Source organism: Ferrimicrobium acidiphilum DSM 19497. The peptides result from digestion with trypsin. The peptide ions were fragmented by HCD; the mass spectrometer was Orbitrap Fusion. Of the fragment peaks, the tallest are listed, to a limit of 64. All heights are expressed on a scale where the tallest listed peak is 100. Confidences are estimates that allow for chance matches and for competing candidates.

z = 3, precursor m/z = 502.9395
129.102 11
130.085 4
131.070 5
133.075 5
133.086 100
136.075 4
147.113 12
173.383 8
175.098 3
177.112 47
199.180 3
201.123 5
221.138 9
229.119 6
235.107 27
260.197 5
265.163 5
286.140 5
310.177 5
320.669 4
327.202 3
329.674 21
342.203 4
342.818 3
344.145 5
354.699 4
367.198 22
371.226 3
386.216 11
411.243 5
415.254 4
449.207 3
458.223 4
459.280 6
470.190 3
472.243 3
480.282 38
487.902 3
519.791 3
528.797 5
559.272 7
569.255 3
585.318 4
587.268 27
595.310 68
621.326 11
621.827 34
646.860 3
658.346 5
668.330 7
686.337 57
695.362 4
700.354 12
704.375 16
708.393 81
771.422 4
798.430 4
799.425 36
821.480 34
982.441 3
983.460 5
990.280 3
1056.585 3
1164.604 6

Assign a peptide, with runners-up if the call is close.
VDKDEVLLDIGYK, probability 99%

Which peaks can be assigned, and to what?
- y1, 147.113
- y2, 310.177
- y3, 367.198
- y4, 480.282
- y5, 595.310
- y6, 708.393
- y6++, 354.699
- y7, 821.480
- y7++, 411.243
- y11++, 646.860
- y12++, 704.375
- b4, 458.223
- b5, 587.268
- b6, 686.337
- b7, 799.425
- y1-H2O, 129.102
- y1-NH3, 130.085
- y12-H2O++, 695.362
- b5-H2O, 569.255
- b6-H2O, 668.330
- a5, 559.272
- a6, 658.346
- a7, 771.422
- internal EV-CO, 201.123
- internal EV, 229.119
- internal DIG, 286.140
- internal EVL, 342.203
- internal DEV, 344.145
- internal DIGY, 449.207
- internal KDEV, 472.243
- immonium Y, 136.075

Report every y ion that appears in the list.
y1, y2, y3, y4, y5, y6, y7, y11 and y12.

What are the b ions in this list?
b4, b5, b6 and b7.

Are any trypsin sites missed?
n = 1; after K3.